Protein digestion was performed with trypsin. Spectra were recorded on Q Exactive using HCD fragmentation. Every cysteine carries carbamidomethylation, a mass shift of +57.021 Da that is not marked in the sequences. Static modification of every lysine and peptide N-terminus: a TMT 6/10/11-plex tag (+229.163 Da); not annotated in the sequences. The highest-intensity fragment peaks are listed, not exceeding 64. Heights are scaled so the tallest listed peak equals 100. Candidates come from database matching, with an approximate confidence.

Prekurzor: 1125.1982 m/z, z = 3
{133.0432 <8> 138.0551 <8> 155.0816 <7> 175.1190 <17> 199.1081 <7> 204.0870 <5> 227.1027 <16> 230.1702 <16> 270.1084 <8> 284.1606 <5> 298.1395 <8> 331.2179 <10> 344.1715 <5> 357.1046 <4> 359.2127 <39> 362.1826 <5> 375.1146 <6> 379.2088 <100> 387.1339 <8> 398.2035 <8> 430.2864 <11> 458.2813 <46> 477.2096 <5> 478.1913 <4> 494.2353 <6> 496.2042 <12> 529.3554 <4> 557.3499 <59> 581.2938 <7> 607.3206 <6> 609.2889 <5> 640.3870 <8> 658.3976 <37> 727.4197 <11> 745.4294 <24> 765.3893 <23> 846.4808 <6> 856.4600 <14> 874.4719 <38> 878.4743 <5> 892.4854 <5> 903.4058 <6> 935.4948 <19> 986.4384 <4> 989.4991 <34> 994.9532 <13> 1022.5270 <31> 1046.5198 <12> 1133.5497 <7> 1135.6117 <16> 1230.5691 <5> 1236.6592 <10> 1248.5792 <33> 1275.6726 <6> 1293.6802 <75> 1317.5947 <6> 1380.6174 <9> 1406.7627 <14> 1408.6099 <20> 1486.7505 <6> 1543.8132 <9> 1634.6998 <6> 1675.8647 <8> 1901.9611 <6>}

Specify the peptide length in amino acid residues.
30 amino acid residues.

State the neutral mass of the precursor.
Using (m/z − 1.00728) × 3, the mass is 3372.573 Da.

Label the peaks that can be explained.
175.1190 y_1 +R, 379.2088 y_3 +GF, 494.2353 y_4 +D, 607.3206 y_5 +L, 765.3893 y_7 +GT, 878.4743 y_8 +I, 935.4948 y_9 +G, 1022.5270 y_10 +S, 1135.6117 y_11 +L, 1236.6592 y_12 +T, 1293.6802 y_13 +G, 1406.7627 y_14 +L, 359.2127 b_1 +E, 458.2813 b_2 +V, 557.3499 b_3 +V, 658.3976 b_4 +T, 745.4294 b_5 +S, 874.4719 b_6 +E, 989.4991 b_7 +D, 1046.5198 b_8 +G, 1133.5497 b_9 +S, 1248.5792 b_10 +D, 1408.6099 b_11 +C, 1634.6998 b_13 +PE, 362.1826 y_3-NH3, 477.2096 y_4-NH3, 1275.6726 y_13-H2O, 1675.8647 y_17-CH4SO, 1901.9611 y_19-CH4SO, 640.3870 b_4-H2O, 727.4197 b_5-H2O, 856.4600 b_6-H2O, 1230.5691 b_10-H2O, 331.2179 a_1, 430.2864 a_2, 529.3554 a_3, 846.4808 a_6, 1380.6174 a_11, 199.1081 internal PE-CO, 227.1027 internal PE, 298.1395 internal PEA, 375.1146 internal DGSD, 387.1339 internal CPE, 133.0432 Imm-C(cam), 230.1702 whole tag

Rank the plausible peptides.
EVVTSEDGSDCPEAM[Oxidation]DLGTLSGIGTLDGFR - 0.90

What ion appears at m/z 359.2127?
It is b_1 at m/z 359.2127: the first residue (E), charge 1+.

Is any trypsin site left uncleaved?
No, none.